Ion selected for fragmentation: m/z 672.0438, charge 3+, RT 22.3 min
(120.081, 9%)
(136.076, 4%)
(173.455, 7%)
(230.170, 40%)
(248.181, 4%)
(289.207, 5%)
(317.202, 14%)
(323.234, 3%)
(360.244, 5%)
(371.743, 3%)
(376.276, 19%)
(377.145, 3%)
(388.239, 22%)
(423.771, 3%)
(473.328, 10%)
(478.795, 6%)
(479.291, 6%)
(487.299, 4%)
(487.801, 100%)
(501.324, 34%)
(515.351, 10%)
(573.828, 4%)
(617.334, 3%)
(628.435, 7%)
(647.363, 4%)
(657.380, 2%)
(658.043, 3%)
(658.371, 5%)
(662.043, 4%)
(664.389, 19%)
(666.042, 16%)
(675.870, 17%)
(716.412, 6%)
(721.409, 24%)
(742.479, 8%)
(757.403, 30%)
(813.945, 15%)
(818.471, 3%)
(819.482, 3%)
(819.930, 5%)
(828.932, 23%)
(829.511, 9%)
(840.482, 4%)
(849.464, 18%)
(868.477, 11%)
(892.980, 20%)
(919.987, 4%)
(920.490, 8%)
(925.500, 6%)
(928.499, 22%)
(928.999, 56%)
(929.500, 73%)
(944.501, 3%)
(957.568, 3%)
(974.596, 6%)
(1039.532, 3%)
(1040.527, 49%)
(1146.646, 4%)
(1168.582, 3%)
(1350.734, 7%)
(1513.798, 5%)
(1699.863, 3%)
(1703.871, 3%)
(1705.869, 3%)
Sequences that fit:
  [TMT6plex]-SAIYGFGDQSNLRK[TMT6plex] [0.99]
Modified residues: a TMT 6/10/11-plex tag on the N-terminus and a TMT 6/10/11-plex tag on K14
Chemical formula: C84[13C]8H146N22[15N]2O26
Monoisotopic mass: 2013.1049 Da
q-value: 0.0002
Source protein: Saccharopine dehydrogenase-like oxidoreductase (SCCPDH, Q8NBX0)
Protein's organism: Homo sapiens
Precursor neutral mass: 2013.110 Da
Residues the ladder does not order: S10-N11, L12-R13
Assignments: 120.081 [immonium F], 136.076 [immonium Y], 230.170 [cleaved tag], 289.207 [a1], 317.202 [b1], 323.234 [y3 2+], 360.244 [a2], 371.743 [y4-NH3 2+], 376.276 [y1], 377.145 [internal GFGD], 388.239 [b2], 423.771 [y5 2+], 473.328 [a3], 478.795 [y6-H2O 2+], 479.291 [y6-NH3 2+], 487.801 [y6 2+], 501.324 [b3], 515.351 [y2-NH3], 573.828 [y8 2+], 628.435 [y3-NH3], 647.363 [y9 2+], 664.389 [b4], 666.042 [parent-H2O 3+], 675.870 [y10 2+], 721.409 [b5], 742.479 [y4-NH3], 757.403 [y11 2+], 813.945 [y12 2+], 819.930 [b13 2+], 829.511 [y5-NH3], 840.482 [a6], 849.464 [y13 2+], 868.477 [b6], 925.500 [b7], 957.568 [y6-NH3], 974.596 [y6], 1040.527 [b8], 1146.646 [y8], 1168.582 [b9], 1350.734 [y10], 1513.798 [y11]

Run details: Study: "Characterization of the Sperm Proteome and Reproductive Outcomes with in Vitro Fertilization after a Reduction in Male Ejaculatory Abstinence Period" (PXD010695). The sample under study is from Homo sapiens. Experimental condition: material: sperm from semen; clinical group: normal. Proteolytic enzyme: trypsin. These are HCD spectra acquired on Orbitrap Fusion.